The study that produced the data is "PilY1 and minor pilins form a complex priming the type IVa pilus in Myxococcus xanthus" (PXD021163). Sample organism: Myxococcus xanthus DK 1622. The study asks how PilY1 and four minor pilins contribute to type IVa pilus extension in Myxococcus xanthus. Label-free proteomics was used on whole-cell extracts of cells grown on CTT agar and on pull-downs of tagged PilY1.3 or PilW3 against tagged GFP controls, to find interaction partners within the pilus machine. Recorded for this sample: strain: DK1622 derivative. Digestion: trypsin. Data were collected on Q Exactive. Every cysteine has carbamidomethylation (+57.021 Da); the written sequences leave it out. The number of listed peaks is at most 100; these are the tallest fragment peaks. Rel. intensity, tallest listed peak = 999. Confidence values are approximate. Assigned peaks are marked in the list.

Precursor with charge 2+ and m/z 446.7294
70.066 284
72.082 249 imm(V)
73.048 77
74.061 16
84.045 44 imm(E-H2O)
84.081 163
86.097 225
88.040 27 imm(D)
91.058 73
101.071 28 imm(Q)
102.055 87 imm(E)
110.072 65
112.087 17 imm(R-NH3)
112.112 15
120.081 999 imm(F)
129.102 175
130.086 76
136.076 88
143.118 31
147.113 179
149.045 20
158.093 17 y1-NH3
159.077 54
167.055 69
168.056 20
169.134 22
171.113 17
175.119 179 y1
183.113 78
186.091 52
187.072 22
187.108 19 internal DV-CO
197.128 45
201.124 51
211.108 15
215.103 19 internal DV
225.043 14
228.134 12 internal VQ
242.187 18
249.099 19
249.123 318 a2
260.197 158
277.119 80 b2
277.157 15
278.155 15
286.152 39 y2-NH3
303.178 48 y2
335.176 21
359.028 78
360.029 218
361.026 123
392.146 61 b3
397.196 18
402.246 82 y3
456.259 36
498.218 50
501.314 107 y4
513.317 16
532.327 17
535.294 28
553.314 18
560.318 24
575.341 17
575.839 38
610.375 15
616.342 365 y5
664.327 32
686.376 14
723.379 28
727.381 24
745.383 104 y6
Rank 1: FEDVVQR
Est. probability: 99%
Mods: none
Elemental formula: C39H61N11O13
Theoretical neutral mass: 891.4450 Da
Share of listed intensity explained: 49%
Source protein: Sporulation initiation inhibitor protein (MXAN_5815, Q1D071)
Protein positions: 78-84
Protein's organism: Myxococcus xanthus
Observed mass: 891.444 Da